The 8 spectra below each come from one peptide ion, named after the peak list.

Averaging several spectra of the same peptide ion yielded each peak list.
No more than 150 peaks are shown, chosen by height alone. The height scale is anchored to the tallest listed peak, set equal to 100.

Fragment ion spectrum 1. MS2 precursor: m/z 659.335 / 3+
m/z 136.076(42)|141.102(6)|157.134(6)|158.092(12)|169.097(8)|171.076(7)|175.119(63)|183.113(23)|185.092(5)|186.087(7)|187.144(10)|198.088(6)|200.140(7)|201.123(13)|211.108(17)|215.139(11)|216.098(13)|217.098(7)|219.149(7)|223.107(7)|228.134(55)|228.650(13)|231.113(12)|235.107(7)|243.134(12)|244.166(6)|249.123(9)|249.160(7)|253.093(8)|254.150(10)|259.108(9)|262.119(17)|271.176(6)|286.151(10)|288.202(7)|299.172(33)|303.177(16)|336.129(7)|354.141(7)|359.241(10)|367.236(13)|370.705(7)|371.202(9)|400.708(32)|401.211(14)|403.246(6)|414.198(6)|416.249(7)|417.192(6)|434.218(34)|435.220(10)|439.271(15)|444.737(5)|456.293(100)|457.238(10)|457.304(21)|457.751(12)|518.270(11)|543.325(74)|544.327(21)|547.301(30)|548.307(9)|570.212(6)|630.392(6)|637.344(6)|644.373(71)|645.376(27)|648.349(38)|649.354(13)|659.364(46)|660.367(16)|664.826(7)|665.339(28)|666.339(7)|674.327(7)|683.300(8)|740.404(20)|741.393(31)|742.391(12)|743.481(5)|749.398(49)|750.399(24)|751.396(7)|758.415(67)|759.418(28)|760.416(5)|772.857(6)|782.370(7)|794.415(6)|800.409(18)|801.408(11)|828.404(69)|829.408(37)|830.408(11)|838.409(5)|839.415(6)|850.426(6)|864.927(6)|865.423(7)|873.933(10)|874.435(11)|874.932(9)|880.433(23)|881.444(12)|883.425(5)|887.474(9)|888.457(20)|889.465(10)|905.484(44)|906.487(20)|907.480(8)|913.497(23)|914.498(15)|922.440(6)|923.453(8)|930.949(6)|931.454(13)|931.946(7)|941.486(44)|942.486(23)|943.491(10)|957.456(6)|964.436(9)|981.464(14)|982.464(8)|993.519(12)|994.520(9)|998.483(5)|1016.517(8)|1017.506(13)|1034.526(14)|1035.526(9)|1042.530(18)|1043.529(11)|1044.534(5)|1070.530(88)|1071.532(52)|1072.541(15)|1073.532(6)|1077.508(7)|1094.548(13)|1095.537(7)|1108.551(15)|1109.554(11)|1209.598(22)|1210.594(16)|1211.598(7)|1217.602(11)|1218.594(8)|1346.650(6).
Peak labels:
136.076 immonium Y
141.102 int. PA-CO
158.092 y1-NH3
169.097 int. PA
175.119 y1
185.092 int. SP
215.139 int. LE-CO
219.149 a2
228.650 y4^2
243.134 int. LE
271.176 y2-NH3
288.202 y2
359.241 y3
371.202 y7-H2O^2
403.246 b3
439.271 y4-NH3
444.737 y8-H2O^2
456.293 y4
457.304 y4 isotope
518.270 b4
543.325 y5
544.327 y5 isotope
637.344 a5
644.373 y6
645.376 y6 isotope
665.339 b5
666.339 b5 isotope
741.393 y7-H2O
742.391 y7-H2O isotope
800.409 a6
801.408 a6 isotope
828.404 b6
829.408 b6 isotope
830.408 b6 2nd isotope
888.457 y8-H2O
889.465 y8-H2O isotope
913.497 a7
914.498 a7 isotope
941.486 b7
942.486 b7 isotope
943.491 b7 2nd isotope
1017.506 y9-H2O
1042.530 a8
1043.529 a8 isotope
1044.534 a8 2nd isotope
1070.530 b8
1071.532 b8 isotope
1072.541 b8 2nd isotope
1073.532 b8 3rd isotope
1217.602 b9
1218.594 b9 isotope
Suggested sequence: FVRDFYLEFN(deam)TSPAIR
Posterior probability: 99%
Not ruled out: none

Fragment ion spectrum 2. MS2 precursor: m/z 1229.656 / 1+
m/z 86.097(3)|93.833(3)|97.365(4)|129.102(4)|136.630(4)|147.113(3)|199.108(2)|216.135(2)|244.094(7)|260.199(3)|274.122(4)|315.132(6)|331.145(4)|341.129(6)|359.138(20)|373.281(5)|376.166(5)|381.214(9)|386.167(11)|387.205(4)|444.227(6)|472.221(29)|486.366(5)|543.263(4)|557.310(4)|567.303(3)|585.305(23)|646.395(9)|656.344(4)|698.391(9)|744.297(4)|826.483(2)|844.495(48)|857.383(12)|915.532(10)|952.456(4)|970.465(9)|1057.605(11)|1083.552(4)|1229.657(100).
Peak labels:
86.097 immonium L/I
129.102 y1-H2O
147.113 y1
199.108 int. PT
244.094 b3
260.199 y2
274.122 int. C(cam)I
315.132 b4
341.129 int. PTC(cam)-H2O
359.138 int. PTC(cam)
373.281 y3
386.167 b5
387.205 int. C(cam)IL
472.221 int. PTC(cam)I
486.366 y4
585.305 int. PTC(cam)IL
646.395 y5
698.391 int. PTC(cam)ILL
744.297 b8
826.483 y7-H2O
844.495 y7
857.383 b9
915.532 y8
952.456 b10-H2O
970.465 b10
1057.605 y10
1083.552 b11
1229.657 precursor
Suggested sequence: GDAAAPTC(cam)ILLK
Posterior probability: 99%
Not ruled out: none

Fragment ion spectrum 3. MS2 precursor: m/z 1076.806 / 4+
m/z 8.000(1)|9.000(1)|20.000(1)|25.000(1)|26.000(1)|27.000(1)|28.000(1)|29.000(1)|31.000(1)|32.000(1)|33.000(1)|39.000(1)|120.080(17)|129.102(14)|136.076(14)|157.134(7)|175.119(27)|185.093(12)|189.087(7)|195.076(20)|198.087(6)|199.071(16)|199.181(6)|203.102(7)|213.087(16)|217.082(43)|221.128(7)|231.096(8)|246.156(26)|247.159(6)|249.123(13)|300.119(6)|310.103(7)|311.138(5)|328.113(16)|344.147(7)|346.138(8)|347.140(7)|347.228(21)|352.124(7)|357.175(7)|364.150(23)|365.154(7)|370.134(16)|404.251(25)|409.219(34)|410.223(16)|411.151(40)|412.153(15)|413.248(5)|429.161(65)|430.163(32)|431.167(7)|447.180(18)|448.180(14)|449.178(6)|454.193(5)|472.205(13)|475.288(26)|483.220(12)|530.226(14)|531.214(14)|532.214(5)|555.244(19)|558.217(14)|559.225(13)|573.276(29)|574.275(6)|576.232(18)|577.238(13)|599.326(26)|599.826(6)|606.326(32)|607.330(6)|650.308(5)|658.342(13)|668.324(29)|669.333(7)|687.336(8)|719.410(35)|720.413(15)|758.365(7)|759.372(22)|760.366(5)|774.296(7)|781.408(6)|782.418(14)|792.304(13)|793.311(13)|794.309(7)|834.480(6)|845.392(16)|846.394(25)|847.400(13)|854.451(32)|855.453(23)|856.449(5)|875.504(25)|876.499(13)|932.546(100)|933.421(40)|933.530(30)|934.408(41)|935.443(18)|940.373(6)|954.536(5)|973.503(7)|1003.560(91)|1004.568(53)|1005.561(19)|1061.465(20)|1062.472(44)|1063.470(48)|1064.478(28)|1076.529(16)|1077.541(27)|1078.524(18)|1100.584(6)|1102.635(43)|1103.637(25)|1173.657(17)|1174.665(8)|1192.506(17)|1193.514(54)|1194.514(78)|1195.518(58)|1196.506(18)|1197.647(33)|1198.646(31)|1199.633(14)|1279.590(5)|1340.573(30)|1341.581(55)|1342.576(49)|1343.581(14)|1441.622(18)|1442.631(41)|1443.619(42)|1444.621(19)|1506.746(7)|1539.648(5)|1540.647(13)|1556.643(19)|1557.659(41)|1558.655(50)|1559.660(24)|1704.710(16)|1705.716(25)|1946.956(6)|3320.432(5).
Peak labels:
129.102 y1-H2O
344.147 int. LDD
347.140 int. MAGS
347.228 y3
357.175 b4
404.251 y4
454.193 b5-H2O
472.205 b5
475.288 y5
555.244 b6-H2O
606.326 y6
607.330 y6 isotope
668.324 b7-H2O
669.333 b7-H2O isotope
719.410 y7
720.413 y7 isotope
781.408 b8-H2O
875.504 y9
876.499 y9 isotope
1003.560 y11
1004.568 y11 isotope
1005.561 y11 2nd isotope
1102.635 y12
1103.637 y12 isotope
1173.657 y13
1174.665 y13 isotope
1506.746 b29-H2O^2
Suggested sequence: GALDDTIIGNGVIIDNQC(cam)QIAHNVVIGDNTAVAGGVIMAGSLK
Posterior probability: 90%
Not ruled out: none

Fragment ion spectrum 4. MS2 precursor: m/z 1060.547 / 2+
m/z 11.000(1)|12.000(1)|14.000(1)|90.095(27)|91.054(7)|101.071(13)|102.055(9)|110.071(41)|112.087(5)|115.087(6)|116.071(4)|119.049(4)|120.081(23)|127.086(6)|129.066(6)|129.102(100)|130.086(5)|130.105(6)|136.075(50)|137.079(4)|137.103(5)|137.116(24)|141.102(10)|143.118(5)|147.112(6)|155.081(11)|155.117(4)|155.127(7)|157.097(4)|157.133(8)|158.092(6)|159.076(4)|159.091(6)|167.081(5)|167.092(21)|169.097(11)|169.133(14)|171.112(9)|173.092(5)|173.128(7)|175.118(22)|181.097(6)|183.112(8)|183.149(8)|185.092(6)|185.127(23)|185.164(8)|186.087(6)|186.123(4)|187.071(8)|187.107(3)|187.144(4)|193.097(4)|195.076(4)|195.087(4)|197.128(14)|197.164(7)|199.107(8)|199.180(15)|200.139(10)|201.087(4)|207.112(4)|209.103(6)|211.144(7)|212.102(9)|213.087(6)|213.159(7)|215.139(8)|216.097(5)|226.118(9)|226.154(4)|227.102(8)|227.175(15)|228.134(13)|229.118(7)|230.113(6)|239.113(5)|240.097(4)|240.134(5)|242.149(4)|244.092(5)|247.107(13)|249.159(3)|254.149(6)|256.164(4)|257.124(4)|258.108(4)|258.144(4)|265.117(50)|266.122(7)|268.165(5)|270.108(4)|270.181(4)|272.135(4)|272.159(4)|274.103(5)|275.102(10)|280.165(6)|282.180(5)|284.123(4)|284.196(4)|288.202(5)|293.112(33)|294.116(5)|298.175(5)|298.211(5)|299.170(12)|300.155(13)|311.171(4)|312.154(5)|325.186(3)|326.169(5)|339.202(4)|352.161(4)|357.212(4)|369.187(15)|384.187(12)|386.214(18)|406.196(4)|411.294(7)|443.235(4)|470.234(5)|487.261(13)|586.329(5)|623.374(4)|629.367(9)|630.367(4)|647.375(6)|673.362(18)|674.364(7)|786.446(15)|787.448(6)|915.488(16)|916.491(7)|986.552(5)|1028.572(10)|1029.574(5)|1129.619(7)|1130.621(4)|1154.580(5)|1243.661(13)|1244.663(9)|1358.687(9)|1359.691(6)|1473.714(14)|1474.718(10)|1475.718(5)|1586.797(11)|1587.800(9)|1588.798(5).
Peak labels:
102.055 a1
112.087 immonium R-NH3
136.075 immonium Y
137.079 immonium Y isotope
158.092 y1-NH3
175.118 y1
265.117 a2
266.122 a2 isotope
272.135 y2-NH3
275.102 b2-H2O
280.165 int. VTP-H2O
293.112 b2
294.116 b2 isotope
298.175 int. VTP
357.212 int. KLD
369.187 y3-NH3
386.214 y3
406.196 b3
470.234 y4-NH3
487.261 y4
586.329 y5
629.367 b5-H2O
630.367 b5-H2O isotope
647.375 b5
673.362 y6
674.364 y6 isotope
786.446 y7
787.448 y7 isotope
915.488 y8
916.491 y8 isotope
1028.572 y9
1029.574 y9 isotope
1129.619 y10
1130.621 y10 isotope
1243.661 y11
1244.663 y11 isotope
1358.687 y12
1359.691 y12 isotope
1473.714 y13
1474.718 y13 isotope
1475.718 y13 2nd isotope
1586.797 y14
1587.800 y14 isotope
1588.798 y14 2nd isotope
Suggested sequence: EYLKLDDNTIEISVTPNR
Posterior probability: 99%
Not ruled out: none

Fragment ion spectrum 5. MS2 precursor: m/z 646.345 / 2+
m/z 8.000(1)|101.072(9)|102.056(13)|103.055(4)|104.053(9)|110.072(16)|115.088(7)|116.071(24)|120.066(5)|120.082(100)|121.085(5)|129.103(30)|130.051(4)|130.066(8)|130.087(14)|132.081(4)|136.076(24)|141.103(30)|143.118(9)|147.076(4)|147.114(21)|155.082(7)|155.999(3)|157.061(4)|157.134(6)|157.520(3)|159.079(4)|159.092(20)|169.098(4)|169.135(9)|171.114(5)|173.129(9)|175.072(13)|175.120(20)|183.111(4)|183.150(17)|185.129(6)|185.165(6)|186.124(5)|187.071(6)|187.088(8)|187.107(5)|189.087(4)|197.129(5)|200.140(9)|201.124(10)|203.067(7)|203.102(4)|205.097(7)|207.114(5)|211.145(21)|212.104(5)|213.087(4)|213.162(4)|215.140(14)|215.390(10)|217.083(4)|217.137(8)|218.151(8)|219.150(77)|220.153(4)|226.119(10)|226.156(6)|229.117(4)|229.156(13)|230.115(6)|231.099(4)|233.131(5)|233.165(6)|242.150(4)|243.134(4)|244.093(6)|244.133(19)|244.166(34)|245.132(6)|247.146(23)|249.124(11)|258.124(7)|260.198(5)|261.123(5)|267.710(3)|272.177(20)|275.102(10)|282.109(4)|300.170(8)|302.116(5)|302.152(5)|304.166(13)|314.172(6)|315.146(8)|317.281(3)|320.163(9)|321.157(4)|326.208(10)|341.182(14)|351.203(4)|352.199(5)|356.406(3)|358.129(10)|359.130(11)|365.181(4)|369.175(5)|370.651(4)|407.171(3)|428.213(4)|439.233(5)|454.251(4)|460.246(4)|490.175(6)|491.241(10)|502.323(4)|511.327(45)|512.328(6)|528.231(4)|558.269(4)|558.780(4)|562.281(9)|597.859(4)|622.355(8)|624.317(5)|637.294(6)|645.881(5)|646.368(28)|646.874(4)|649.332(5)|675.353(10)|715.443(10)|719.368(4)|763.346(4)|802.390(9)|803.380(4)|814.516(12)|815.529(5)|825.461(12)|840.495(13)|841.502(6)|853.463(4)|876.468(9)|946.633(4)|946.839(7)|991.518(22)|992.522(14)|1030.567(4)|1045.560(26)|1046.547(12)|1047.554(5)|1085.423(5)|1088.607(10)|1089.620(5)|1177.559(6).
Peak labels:
101.072 immonium Q
120.082 immonium F
121.085 immonium F isotope
129.103 y1-H2O
130.087 y1-NH3
136.076 immonium Y
147.114 y1
159.092 immonium W
219.150 a2
220.153 a2 isotope
226.156 y2-H2O
244.166 y2
247.146 b2
304.166 b3
320.163 int. VGY
407.171 int. GYW
511.327 y5
512.328 y5 isotope
622.355 y6-NH3
763.346 b6-H2O
825.461 y7
1045.560 y9
1046.547 y9 isotope
1047.554 y9 2nd isotope
Suggested sequence: FVGYWQPGLPK
Posterior probability: 99%
Not ruled out: none

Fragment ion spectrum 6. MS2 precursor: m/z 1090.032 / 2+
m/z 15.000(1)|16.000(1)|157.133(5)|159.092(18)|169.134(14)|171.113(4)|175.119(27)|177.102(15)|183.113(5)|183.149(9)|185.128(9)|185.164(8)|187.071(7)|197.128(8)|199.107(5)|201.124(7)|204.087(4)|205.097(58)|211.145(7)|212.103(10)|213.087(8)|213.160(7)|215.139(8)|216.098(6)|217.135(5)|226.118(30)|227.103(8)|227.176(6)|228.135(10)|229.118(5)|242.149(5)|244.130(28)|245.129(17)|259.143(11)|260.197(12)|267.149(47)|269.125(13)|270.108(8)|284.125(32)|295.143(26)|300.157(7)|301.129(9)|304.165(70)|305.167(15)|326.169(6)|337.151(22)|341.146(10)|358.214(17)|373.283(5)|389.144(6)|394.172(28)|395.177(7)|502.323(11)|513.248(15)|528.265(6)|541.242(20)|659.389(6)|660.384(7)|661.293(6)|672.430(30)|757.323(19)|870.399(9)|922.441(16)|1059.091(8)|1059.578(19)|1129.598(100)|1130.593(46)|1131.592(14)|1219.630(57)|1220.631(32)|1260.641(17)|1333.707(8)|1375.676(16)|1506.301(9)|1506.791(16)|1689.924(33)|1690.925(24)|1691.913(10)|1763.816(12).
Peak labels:
159.092 immonium W
177.102 a2
205.097 b2
260.197 y2
300.157 int. GLE
304.165 b3
305.167 b3 isotope
373.283 y3
389.144 int. SDW
502.323 y4
672.430 y6
1129.598 y10
1130.593 y10 isotope
1131.592 y10 2nd isotope
1260.641 y11
Suggested sequence: GFVISDWNMPNMDGLELLK
Posterior probability: 90%
Not ruled out: none

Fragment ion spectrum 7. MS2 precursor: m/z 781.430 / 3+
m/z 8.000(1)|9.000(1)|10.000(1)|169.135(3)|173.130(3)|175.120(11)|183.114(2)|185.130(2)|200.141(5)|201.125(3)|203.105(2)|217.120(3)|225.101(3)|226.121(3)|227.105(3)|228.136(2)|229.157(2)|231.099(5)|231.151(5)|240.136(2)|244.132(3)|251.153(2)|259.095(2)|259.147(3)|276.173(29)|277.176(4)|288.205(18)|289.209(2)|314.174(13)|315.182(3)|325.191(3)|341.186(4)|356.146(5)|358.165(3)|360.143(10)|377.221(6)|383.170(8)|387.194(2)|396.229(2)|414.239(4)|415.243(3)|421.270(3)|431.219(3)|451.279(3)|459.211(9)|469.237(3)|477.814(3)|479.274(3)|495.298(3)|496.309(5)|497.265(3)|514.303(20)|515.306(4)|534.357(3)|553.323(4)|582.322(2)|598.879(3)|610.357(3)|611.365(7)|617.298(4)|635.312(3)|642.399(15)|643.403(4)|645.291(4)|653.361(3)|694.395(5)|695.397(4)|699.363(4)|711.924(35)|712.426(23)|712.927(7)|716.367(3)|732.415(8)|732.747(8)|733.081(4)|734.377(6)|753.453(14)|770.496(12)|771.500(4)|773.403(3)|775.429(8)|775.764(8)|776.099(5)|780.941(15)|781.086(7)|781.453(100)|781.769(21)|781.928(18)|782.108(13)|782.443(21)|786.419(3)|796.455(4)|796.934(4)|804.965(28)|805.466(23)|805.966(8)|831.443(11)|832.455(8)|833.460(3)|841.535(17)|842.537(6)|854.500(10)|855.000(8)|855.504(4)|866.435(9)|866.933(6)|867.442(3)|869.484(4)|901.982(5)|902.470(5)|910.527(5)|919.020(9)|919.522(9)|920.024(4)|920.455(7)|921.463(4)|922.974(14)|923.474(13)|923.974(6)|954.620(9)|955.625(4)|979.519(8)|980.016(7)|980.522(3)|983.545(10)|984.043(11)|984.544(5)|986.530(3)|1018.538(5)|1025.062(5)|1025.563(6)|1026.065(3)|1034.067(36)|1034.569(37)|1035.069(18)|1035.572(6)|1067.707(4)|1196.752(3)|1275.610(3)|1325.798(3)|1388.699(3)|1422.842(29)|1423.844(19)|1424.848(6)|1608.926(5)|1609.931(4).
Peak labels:
175.120 y1
185.130 int. LA
200.141 int. AK
203.105 int. TE-CO
227.105 int. PE
231.099 int. TE
259.095 int. EE
259.147 b2-NH3
276.173 b2
277.176 b2 isotope
288.205 y2
289.209 y2 isotope
356.146 int. PEE
358.165 int. EEV
360.143 int. TEE
377.221 b3
421.270 y7^2
459.211 int. TEEV
469.237 int. PEEL
477.814 y8^2
514.303 y4
515.306 y4 isotope
534.357 y9^2
582.322 int. PEELL
598.879 y10^2
617.298 b5-H2O
635.312 b5
642.399 y5
643.403 y5 isotope
653.361 int. PEELLA
711.924 y12^2
712.426 y12^2 isotope
712.927 y12^2 2nd isotope
716.367 b6-H2O
732.415 y18^3
732.747 y18^3 isotope
733.081 y18^3 2nd isotope
734.377 b6
770.496 y6
771.500 y6 isotope
775.429 precursor-H2O^3
775.764 precursor-H2O^3 isotope
776.099 precursor-H2O^3 2nd isotope
796.455 y13-NH3^2
804.965 y13^2
805.466 y13^2 isotope
805.966 y13^2 2nd isotope
841.535 y7
842.537 y7 isotope
854.500 y14^2
855.000 y14^2 isotope
855.504 y14^2 2nd isotope
919.020 y15^2
919.522 y15^2 isotope
920.024 y15^2 2nd isotope
920.455 b7
921.463 b7 isotope
954.620 y8
955.625 y8 isotope
983.545 y16^2
984.043 y16^2 isotope
984.544 y16^2 2nd isotope
1025.062 y17-H2O^2
1025.563 y17-H2O^2 isotope
1026.065 y17-H2O^2 2nd isotope
1034.067 y17^2
1034.569 y17^2 isotope
1035.069 y17^2 2nd isotope
1035.572 y17^2 3rd isotope
1067.707 y9
1196.752 y10
1275.610 b10
1325.798 y11
1388.699 b11
1422.842 y12
1423.844 y12 isotope
1424.848 y12 2nd isotope
1608.926 y13
1609.931 y13 isotope
Suggested sequence: FKTEEVWPEELLAKKPELR
Posterior probability: 99%
Not ruled out: none

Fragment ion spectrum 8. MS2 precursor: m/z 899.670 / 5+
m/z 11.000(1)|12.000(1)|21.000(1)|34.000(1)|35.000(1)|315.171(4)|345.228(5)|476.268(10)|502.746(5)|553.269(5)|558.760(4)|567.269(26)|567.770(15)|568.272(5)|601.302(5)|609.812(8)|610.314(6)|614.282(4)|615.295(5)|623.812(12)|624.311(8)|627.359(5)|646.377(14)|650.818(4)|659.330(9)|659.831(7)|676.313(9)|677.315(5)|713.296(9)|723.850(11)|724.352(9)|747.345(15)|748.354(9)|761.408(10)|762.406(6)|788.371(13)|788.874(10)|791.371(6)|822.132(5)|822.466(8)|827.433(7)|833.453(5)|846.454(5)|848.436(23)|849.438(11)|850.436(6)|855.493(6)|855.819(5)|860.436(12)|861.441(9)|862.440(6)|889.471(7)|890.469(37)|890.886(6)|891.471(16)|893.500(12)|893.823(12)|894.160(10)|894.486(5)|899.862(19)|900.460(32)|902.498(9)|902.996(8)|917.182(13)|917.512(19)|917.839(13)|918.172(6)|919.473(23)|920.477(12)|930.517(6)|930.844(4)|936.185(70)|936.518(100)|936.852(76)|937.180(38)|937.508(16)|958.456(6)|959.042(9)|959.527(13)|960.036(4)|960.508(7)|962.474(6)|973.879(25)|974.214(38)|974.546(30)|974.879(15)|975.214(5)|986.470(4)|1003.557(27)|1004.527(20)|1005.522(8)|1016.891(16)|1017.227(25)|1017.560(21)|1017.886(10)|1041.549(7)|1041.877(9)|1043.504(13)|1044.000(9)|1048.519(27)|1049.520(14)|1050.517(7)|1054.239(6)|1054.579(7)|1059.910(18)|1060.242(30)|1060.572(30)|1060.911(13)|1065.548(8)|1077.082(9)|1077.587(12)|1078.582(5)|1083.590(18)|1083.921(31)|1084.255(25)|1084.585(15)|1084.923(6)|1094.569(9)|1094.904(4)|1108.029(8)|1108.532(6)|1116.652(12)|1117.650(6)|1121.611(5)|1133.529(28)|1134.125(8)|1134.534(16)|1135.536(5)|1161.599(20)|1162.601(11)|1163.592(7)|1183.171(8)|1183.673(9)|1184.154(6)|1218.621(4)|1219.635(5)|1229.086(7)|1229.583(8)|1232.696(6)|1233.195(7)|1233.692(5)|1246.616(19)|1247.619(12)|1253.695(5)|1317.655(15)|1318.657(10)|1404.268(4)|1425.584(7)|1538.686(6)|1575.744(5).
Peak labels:
502.746 b9^2
558.760 b10-NH3^2
567.269 b10^2
567.770 b10^2 isotope
568.272 b10^2 2nd isotope
615.295 b11-NH3^2
623.812 b11^2
624.311 b11^2 isotope
627.359 y12^2
650.818 b12-NH3^2
659.330 b12^2
659.831 b12^2 isotope
723.850 b13^2
724.352 b13^2 isotope
788.371 b14^2
788.874 b14^2 isotope
791.371 b7
822.132 y24^3
822.466 y24^3 isotope
833.453 y8
893.500 y26^3
893.823 y26^3 isotope
894.160 y26^3 2nd isotope
894.486 y26^3 3rd isotope
917.182 y27^3
917.512 y27^3 isotope
917.839 y27^3 2nd isotope
918.172 y27^3 3rd isotope
919.473 b26^3
936.185 y28^3
936.518 y28^3 isotope
936.852 y28^3 2nd isotope
937.180 y28^3 3rd isotope
973.879 y29^3
974.214 y29^3 isotope
974.546 y29^3 2nd isotope
974.879 y29^3 3rd isotope
986.470 b9-H2O
1003.557 y10
1016.891 y30^3
1017.227 y30^3 isotope
1017.560 y30^3 2nd isotope
1017.886 y30^3 3rd isotope
1059.910 y31^3
1060.242 y31^3 isotope
1060.572 y31^3 2nd isotope
1060.911 y31^3 3rd isotope
1077.082 y21^2
1077.587 y21^2 isotope
1083.590 y32^3
1083.921 y32^3 isotope
1084.255 y32^3 2nd isotope
1084.585 y32^3 3rd isotope
1116.652 y11
1117.650 y11 isotope
1133.529 b10
1134.534 b10 isotope
1135.536 b10 2nd isotope
1183.171 y23^2
1183.673 y23^2 isotope
1218.621 a11
1219.635 a11 isotope
1232.696 y24^2
1233.195 y24^2 isotope
1233.692 y24^2 2nd isotope
1246.616 b11
1247.619 b11 isotope
1253.695 y12
1317.655 b12
1318.657 b12 isotope
1575.744 b14
Suggested sequence: FGSVRDEVNELAEELGADVVVIGSRNPSISTHLLGSNASSVIR
Posterior probability: 90%
Not ruled out: none

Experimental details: The sample originates from Escherichia coli. Frag. method: HCD.